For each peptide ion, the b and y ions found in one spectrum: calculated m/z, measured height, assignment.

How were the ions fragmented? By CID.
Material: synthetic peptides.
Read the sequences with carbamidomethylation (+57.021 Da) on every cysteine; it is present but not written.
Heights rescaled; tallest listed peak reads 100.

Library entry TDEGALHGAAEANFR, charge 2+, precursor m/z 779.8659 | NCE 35
mz 671.829 abund 100 <y13++>;
mz 835.406 abund 76 <y8>;
mz 972.465 abund 60 <y9>;
mz 724.326 abund 31 <b7>;
mz 607.307 abund 27 <y12++>;
mz 322.187 abund 20 <y2>;
mz 1085.549 abund 19 <y10>;
mz 707.347 abund 18 <y6>;
mz 486.736 abund 15 <y9++>;
mz 507.267 abund 15 <y4>;
mz 729.342 abund 12 <y14++>;
mz 1052.464 abund 11 <b11>;
mz 852.385 abund 11 <b9>;
mz 636.310 abund 11 <y5>;
mz 923.422 abund 7 <b10>;
mz 543.278 abund 4 <y10++>;
mz 1384.613 abund 4 <b14>;
mz 1213.607 abund 4 <y12>;
mz 587.267 abund 4 <b6>;
mz 1123.501 abund 4 <b12>;
mz 436.230 abund 4 <y3>;
mz 474.183 abund 3 <b5>;
mz 619.276 abund 3 <b13++>;
mz 578.797 abund 3 <y11++>;
mz 1156.586 abund 2 <y11>;
mz 1237.544 abund 2 <b13>;
mz 562.254 abund 1 <b12++>;
mz 692.810 abund 1 <b14++>;
mz 403.146 abund 1 <b4>;
mz 462.215 abund 1 <b10++>;
mz 346.124 abund 1 <b3>;
mz 418.206 abund 1 <y8++>;
mz 1342.650 abund 1 <y13>;
mz 391.177 abund 1 <b8++>;
mz 526.736 abund 1 <b11++>;
mz 1457.677 abund 1 <y14>

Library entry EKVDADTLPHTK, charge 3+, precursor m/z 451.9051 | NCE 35
mz 482.272 abund 100 <y4>;
mz 348.706 abund 23 <y6++>;
mz 241.640 abund 17 <y4++>;
mz 548.785 abund 16 <y10++>;
mz 759.352 abund 11 <b7>;
mz 441.738 abund 10 <y8++>;
mz 595.356 abund 9 <y5>;
mz 436.722 abund 8 <b8++>;
mz 658.304 abund 6 <b6>;
mz 499.251 abund 5 <y9++>;
mz 298.182 abund 4 <y5++>;
mz 604.301 abund 4 <b11++>;
mz 357.213 abund 4 <b3>;
mz 406.219 abund 4 <y7++>;
mz 248.160 abund 4 <y2>;
mz 553.777 abund 3 <b10++>;
mz 380.180 abund 3 <b7++>;
mz 696.404 abund 3 <y6>;
mz 472.240 abund 2 <b4>;
mz 385.219 abund 2 <y3>;
mz 612.833 abund 2 <y11++>;
mz 872.436 abund 1 <b8>;
mz 147.113 abund 1 <y1>;
mz 811.431 abund 1 <y7>;
mz 543.277 abund 1 <b5>;
mz 258.145 abund 1 <b2>;
mz 485.248 abund 1 <b9++>;
mz 193.113 abund 1 <y3++>;
mz 882.468 abund 1 <y8>;
mz 272.142 abund 1 <b5++>

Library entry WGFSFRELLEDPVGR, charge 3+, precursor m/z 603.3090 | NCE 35
mz 428.262 abund 100 <y4>;
mz 782.910 abund 80 <y13++>;
mz 672.331 abund 79 <y6>;
mz 709.375 abund 71 <y12++>;
mz 811.420 abund 61 <y14++>;
mz 543.289 abund 61 <y5>;
mz 690.833 abund 54 <b11++>;
mz 785.415 abund 36 <y7>;
mz 568.798 abund 36 <b9++>;
mz 592.325 abund 32 <y10++>;
mz 665.859 abund 25 <y11++>;
mz 625.277 abund 22 <b5>;
mz 633.319 abund 21 <b10++>;
mz 512.256 abund 21 <b8++>;
mz 244.108 abund 14 <b2>;
mz 391.176 abund 13 <b3>;
mz 391.193 abund 13 <b6++>;
mz 214.634 abund 12 <y4++>;
mz 393.211 abund 10 <y7++>;
mz 1023.505 abund 8 <b8>;
mz 232.140 abund 8 <y2>;
mz 331.209 abund 5 <y3>;
mz 336.669 abund 5 <y6++>;
mz 272.148 abund 4 <y5++>;
mz 1136.589 abund 4 <b9>;
mz 449.753 abund 4 <y8++>;
mz 898.499 abund 3 <y8>;
mz 478.208 abund 3 <b4>;
mz 781.378 abund 2 <b6>;
mz 910.421 abund 2 <b7>;
mz 514.275 abund 2 <y9++>;
mz 788.893 abund 2 <b13++>;
mz 817.404 abund 2 <b14++>;
mz 455.714 abund 1 <b7++>;
mz 739.359 abund 1 <b12++>;
mz 1265.631 abund 1 <b10>;
mz 1380.658 abund 1 <b11>;
mz 175.119 abund 1 <y1>;
mz 1027.542 abund 1 <y9>

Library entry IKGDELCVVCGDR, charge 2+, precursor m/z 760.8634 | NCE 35
mz 1279.541 abund 100 <y11>;
mz 704.321 abund 79 <y12++>;
mz 865.365 abund 57 <y7>;
mz 705.335 abund 45 <y6>;
mz 507.198 abund 39 <y4>;
mz 606.266 abund 38 <y5>;
mz 978.450 abund 38 <y8>;
mz 1107.492 abund 27 <y9>;
mz 1014.529 abund 22 <b9>;
mz 915.460 abund 21 <b8>;
mz 656.361 abund 20 <b6>;
mz 1346.608 abund 18 <b12>;
mz 414.235 abund 12 <b4>;
mz 543.277 abund 12 <b5>;
mz 1222.519 abund 9 <y10>;
mz 816.392 abund 8 <b7>;
mz 347.167 abund 8 <y3>;
mz 1174.559 abund 8 <b10>;
mz 242.186 abund 6 <b2>;
mz 458.234 abund 4 <b8++>;
mz 673.808 abund 2 <b12++>;
mz 554.250 abund 2 <y9++>;
mz 616.294 abund 1 <b11++>;
mz 299.208 abund 1 <b3>;
mz 1231.581 abund 1 <b11>;
mz 640.274 abund 1 <y11++>;
mz 290.146 abund 1 <y2>;
mz 611.763 abund 1 <y10++>;
mz 353.171 abund 1 <y6++>;
mz 1407.635 abund 1 <y12>;
mz 433.186 abund 1 <y7++>;
mz 408.700 abund 1 <b7++>

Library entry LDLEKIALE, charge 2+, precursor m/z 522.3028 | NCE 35
mz 815.487 abund 100 <y7>;
mz 896.545 abund 72 <b8>;
mz 702.403 abund 52 <y6>;
mz 783.461 abund 45 <b7>;
mz 408.247 abund 42 <y7++>;
mz 229.118 abund 41 <b2>;
mz 573.361 abund 35 <y5>;
mz 261.145 abund 30 <y2>;
mz 471.245 abund 24 <b4>;
mz 712.424 abund 18 <b6>;
mz 342.202 abund 15 <b3>;
mz 930.514 abund 11 <y8>;
mz 332.182 abund 7 <y3>;
mz 448.776 abund 7 <b8++>;
mz 445.266 abund 7 <y4>;
mz 599.340 abund 5 <b5>;
mz 148.060 abund 4 <y1>;
mz 465.761 abund 1 <y8++>;
mz 392.234 abund 1 <b7++>

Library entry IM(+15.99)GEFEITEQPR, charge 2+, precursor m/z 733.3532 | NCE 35
mz 630.321 abund 100 <y5>;
mz 1205.580 abund 83 <y10>;
mz 1019.516 abund 62 <y8>;
mz 743.405 abund 49 <y6>;
mz 872.447 abund 43 <y7>;
mz 836.386 abund 36 <b7>;
mz 400.230 abund 30 <y3>;
mz 272.172 abund 27 <y2>;
mz 529.273 abund 27 <y4>;
mz 676.811 abund 25 <y11++>;
mz 1194.535 abund 23 <b10>;
mz 447.191 abund 18 <b4>;
mz 1066.476 abund 15 <b9>;
mz 261.127 abund 12 <b2>;
mz 723.302 abund 11 <b6>;
mz 594.259 abund 10 <b5>;
mz 1148.558 abund 6 <y9>;
mz 937.434 abund 6 <b8>;
mz 318.148 abund 4 <b3>;
mz 372.206 abund 2 <y6++>;
mz 603.293 abund 1 <y10++>;
mz 1352.615 abund 1 <y11>;
mz 1291.588 abund 1 <b11>;
mz 510.261 abund 1 <y8++>;
mz 436.727 abund 1 <y7++>

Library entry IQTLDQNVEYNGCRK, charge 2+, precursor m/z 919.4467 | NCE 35
mz 798.875 abund 100 <y13++>;
mz 1267.585 abund 83 <y10>;
mz 797.372 abund 65 <y6>;
mz 634.296 abund 46 <y10++>;
mz 634.309 abund 46 <y5>;
mz 1382.612 abund 38 <y11>;
mz 1139.526 abund 37 <y9>;
mz 926.415 abund 29 <y7>;
mz 1025.483 abund 26 <y8>;
mz 1596.744 abund 24 <y13>;
mz 748.352 abund 18 <y12++>;
mz 520.266 abund 13 <y4>;
mz 862.905 abund 13 <y14++>;
mz 571.309 abund 13 <b5>;
mz 1495.696 abund 10 <y12>;
mz 343.198 abund 8 <b3>;
mz 691.810 abund 8 <y11++>;
mz 1041.521 abund 7 <b9>;
mz 846.394 abund 6 <b14++>;
mz 813.410 abund 6 <b7>;
mz 570.267 abund 3 <y9++>;
mz 699.367 abund 3 <b6>;
mz 1204.584 abund 3 <b10>;
mz 463.245 abund 3 <y3>;
mz 456.282 abund 2 <b4>;
mz 1318.627 abund 2 <b11>;
mz 912.479 abund 2 <b8>;
mz 303.214 abund 1 <y2>;
mz 1691.781 abund 1 <b14>;
mz 1535.679 abund 1 <b13>;
mz 1375.649 abund 1 <b12>;
mz 513.245 abund 1 <y8++>

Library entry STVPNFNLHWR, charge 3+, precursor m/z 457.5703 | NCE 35
mz 542.278 abund 100 <y8++>;
mz 591.812 abund 23 <y9++>;
mz 189.087 abund 4 <b2>;
mz 288.155 abund 2 <b3>;
mz 642.336 abund 1 <y10++>;
mz 436.730 abund 1 <y6++>;
mz 493.751 abund 1 <y7++>;
mz 498.257 abund 1 <y3>;
mz 361.198 abund 1 <y2>;
mz 611.341 abund 1 <y4>;
mz 499.251 abund 1 <b5>;
mz 363.196 abund 1 <y5++>;
mz 175.119 abund 1 <y1>;
mz 725.384 abund 1 <y5>;
mz 249.632 abund 1 <y3++>;
mz 385.208 abund 1 <b4>;
mz 306.174 abund 1 <y4++>;
mz 598.796 abund 1 <b10++>;
mz 872.453 abund 1 <y6>;
mz 760.362 abund 1 <b7>;
mz 873.446 abund 1 <b8>;
mz 181.103 abund 1 <y2++>;
mz 986.495 abund 1 <y7>;
mz 1083.548 abund 1 <y8>

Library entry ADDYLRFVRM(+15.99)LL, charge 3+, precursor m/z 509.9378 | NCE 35
mz 671.371 abund 100 <y10++>;
mz 728.884 abund 22 <y11++>;
mz 698.856 abund 21 <b11++>;
mz 532.326 abund 12 <y8++>;
mz 613.858 abund 10 <y9++>;
mz 475.784 abund 6 <y7++>;
mz 187.071 abund 5 <b2>;
mz 548.323 abund 4 <y4>;
mz 734.347 abund 4 <b6>;
mz 642.314 abund 3 <b10++>;
mz 302.098 abund 3 <b3>;
mz 490.745 abund 2 <b8++>;
mz 367.677 abund 2 <b6++>;
mz 794.459 abund 2 <y6>;
mz 397.733 abund 1 <y6++>;
mz 465.162 abund 1 <b4>;
mz 647.391 abund 1 <y5>;
mz 578.246 abund 1 <b5>;
mz 441.211 abund 1 <b7++>;
mz 568.796 abund 1 <b9++>;
mz 245.186 abund 1 <y2>;
mz 881.415 abund 1 <b7>;
mz 392.221 abund 1 <y3>;
mz 324.199 abund 1 <y5++>;
mz 980.484 abund 1 <b8>;
mz 1136.585 abund 1 <b9>

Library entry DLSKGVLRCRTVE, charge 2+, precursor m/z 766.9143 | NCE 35
mz 709.401 abund 100 <y12++>;
mz 693.388 abund 12 <b12++>;
mz 593.330 abund 5 <b10++>;
mz 664.308 abund 5 <y5>;
mz 652.859 abund 4 <y11++>;
mz 643.854 abund 3 <b11++>;
mz 609.343 abund 3 <y10++>;
mz 545.295 abund 3 <y9++>;
mz 869.520 abund 2 <b8>;
mz 504.278 abund 2 <y4>;
mz 600.335 abund 1 <b6>;
mz 1029.551 abund 1 <b9>;
mz 501.267 abund 1 <b5>;
mz 1089.583 abund 1 <y9>;
mz 820.409 abund 1 <y6>;
mz 933.493 abund 1 <y7>;
mz 515.279 abund 1 <b9++>;
mz 467.250 abund 1 <y7++>;
mz 444.245 abund 1 <b4>;
mz 316.150 abund 1 <b3>;
mz 348.177 abund 1 <y3>;
mz 1032.562 abund 1 <y8>;
mz 435.264 abund 1 <b8++>;
mz 357.213 abund 1 <b7++>;
mz 247.129 abund 1 <y2>;
mz 229.118 abund 1 <b2>;
mz 410.708 abund 1 <y6++>;
mz 1304.710 abund 1 <y11>;
mz 1217.678 abund 1 <y10>;
mz 1385.768 abund 1 <b12>;
mz 1185.652 abund 1 <b10>;
mz 1286.700 abund 1 <b11>;
mz 1417.794 abund 1 <y12>

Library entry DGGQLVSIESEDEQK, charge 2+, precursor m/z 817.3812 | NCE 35
mz 1064.474 abund 100 <y9>;
mz 570.288 abund 33 <b6>;
mz 864.358 abund 31 <y7>;
mz 1163.543 abund 27 <y10>;
mz 735.316 abund 24 <y6>;
mz 977.442 abund 12 <y8>;
mz 471.220 abund 12 <b5>;
mz 1276.627 abund 10 <y11>;
mz 519.241 abund 9 <y4>;
mz 899.447 abund 8 <b9>;
mz 657.320 abund 7 <b7>;
mz 770.404 abund 7 <b8>;
mz 358.136 abund 6 <b4>;
mz 648.284 abund 5 <y5>;
mz 1487.650 abund 4 <b14>;
mz 1115.521 abund 4 <b11>;
mz 1359.591 abund 3 <b13>;
mz 1230.548 abund 3 <b12>;
mz 986.479 abund 2 <b10>;
mz 731.357 abund 2 <y13++>;
mz 404.214 abund 2 <y3>;
mz 759.868 abund 1 <y14++>;
mz 275.171 abund 1 <y2>;
mz 702.846 abund 1 <y12++>;
mz 582.275 abund 1 <y10++>;
mz 532.741 abund 1 <y9++>;
mz 230.077 abund 1 <b3>;
mz 432.683 abund 1 <y7++>

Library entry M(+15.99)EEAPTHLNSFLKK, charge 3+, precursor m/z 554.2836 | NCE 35
mz 692.883 abund 100 <y12++>;
mz 628.362 abund 36 <y11++>;
mz 592.843 abund 24 <y10++>;
mz 757.404 abund 22 <y13++>;
mz 757.869 abund 22 <b13++>;
mz 693.822 abund 17 <b12++>;
mz 406.128 abund 14 <b3>;
mz 406.666 abund 14 <b7++>;
mz 277.085 abund 9 <b2>;
mz 736.435 abund 8 <y6>;
mz 535.360 abund 6 <y4>;
mz 849.519 abund 6 <y7>;
mz 477.165 abund 5 <b4>;
mz 493.793 abund 4 <y8++>;
mz 675.265 abund 4 <b6>;
mz 463.208 abund 4 <b8++>;
mz 425.263 abund 3 <y7++>;
mz 622.392 abund 3 <y5>;
mz 388.292 abund 3 <y3>;
mz 1386.636 abund 2 <b12>;
mz 637.280 abund 2 <b11++>;
mz 563.745 abund 1 <b10++>;
mz 275.208 abund 1 <y2>;
mz 812.324 abund 1 <b7>;
mz 1039.451 abund 1 <b9>;
mz 986.578 abund 1 <y8>;
mz 368.721 abund 1 <y6++>;
mz 268.184 abund 1 <y4++>;
mz 1273.552 abund 1 <b11>;
mz 925.408 abund 1 <b8>;
mz 311.700 abund 1 <y5++>;
mz 1087.626 abund 1 <y9>;
mz 1126.483 abund 1 <b10>;
mz 1255.716 abund 1 <y11>;
mz 1184.679 abund 1 <y10>

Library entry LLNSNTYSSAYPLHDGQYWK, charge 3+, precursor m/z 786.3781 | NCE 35
mz 1065.979 abund 100 <y18++>;
mz 908.420 abund 13 <y15++>;
mz 965.442 abund 12 <y16++>;
mz 732.849 abund 11 <y12++>;
mz 857.897 abund 11 <y14++>;
mz 653.814 abund 10 <y10++>;
mz 689.333 abund 8 <y11++>;
mz 572.283 abund 8 <y9++>;
mz 933.421 abund 7 <y7>;
mz 542.293 abund 6 <b5>;
mz 681.336 abund 6 <y5>;
mz 1143.558 abund 3 <y9>;
mz 1012.971 abund 3 <b18++>;
mz 428.250 abund 3 <b4>;
mz 1122.521 abund 3 <y19++>;
mz 893.436 abund 3 <b8>;
mz 467.214 abund 2 <y7++>;
mz 1106.011 abund 2 <b19++>;
mz 227.175 abund 2 <b2>;
mz 341.171 abund 2 <y5++>;
mz 341.218 abund 2 <b3>;
mz 806.404 abund 2 <b7>;
mz 1051.505 abund 2 <b10>;
mz 1214.569 abund 2 <b11>;
mz 796.362 abund 2 <y6>;
mz 496.255 abund 1 <y3>;
mz 643.341 abund 1 <b6>;
mz 1424.706 abund 1 <b13>;
mz 1046.505 abund 1 <y8>;
mz 624.314 abund 1 <y4>;
mz 838.899 abund 1 <b15++>;
mz 398.685 abund 1 <y6++>;
mz 1306.621 abund 1 <y10>;
mz 931.439 abund 1 <b17++>;
mz 1311.622 abund 1 <b12>;
mz 333.192 abund 1 <y2>;
mz 867.410 abund 1 <b16++>;
mz 980.468 abund 1 <b9>;
mz 1464.691 abund 1 <y12>